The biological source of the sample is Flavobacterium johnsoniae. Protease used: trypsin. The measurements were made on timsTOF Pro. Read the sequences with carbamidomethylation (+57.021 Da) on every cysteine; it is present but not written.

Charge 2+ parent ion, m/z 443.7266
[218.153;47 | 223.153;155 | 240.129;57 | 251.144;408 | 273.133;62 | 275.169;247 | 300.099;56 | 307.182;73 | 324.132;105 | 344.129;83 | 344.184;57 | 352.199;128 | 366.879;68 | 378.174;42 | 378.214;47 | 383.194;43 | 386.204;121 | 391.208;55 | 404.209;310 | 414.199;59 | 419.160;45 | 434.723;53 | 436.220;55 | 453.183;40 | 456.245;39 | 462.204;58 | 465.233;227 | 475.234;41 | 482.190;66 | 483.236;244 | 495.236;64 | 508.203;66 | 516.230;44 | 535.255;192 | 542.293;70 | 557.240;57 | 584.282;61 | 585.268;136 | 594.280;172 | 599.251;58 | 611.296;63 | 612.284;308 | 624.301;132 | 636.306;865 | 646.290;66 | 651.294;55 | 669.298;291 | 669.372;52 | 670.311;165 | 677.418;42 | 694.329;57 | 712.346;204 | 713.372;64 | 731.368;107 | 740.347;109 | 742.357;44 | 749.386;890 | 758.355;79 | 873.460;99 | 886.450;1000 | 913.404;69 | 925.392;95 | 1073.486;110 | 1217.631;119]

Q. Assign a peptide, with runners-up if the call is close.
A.
#1 HLTMEGAK: 99%

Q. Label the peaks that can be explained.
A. 218.153 -> y2; 223.153 -> a2; 275.169 -> y3; 352.199 -> b3; 386.204 -> y4-H2O; 404.209 -> y4; 419.160 -> int TMEG; 434.723 -> p-H2O(2+); 465.233 -> b4-H2O; 483.236 -> b4; 535.255 -> y5; 594.280 -> b5-H2O; 612.284 -> b5; 636.306 -> y6; 651.294 -> b6-H2O; 669.298 -> b6; 712.346 -> a7; 731.368 -> y7-H2O; 740.347 -> b7; 749.386 -> y7; 886.450 -> p

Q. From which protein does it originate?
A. DNA polymerase III subunit alpha (BKM63_07510, A0A1J7CME5), residues 592 to 599; it is shared, with other genes numbering 1.

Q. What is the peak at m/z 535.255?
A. The m/z 535.255 peak is y5, meaning the last 5 residues (MEGAK), charge 1+.

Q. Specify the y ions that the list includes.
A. y2, y3, y4, y5, y6 and y7.

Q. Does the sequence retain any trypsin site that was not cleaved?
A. None were missed.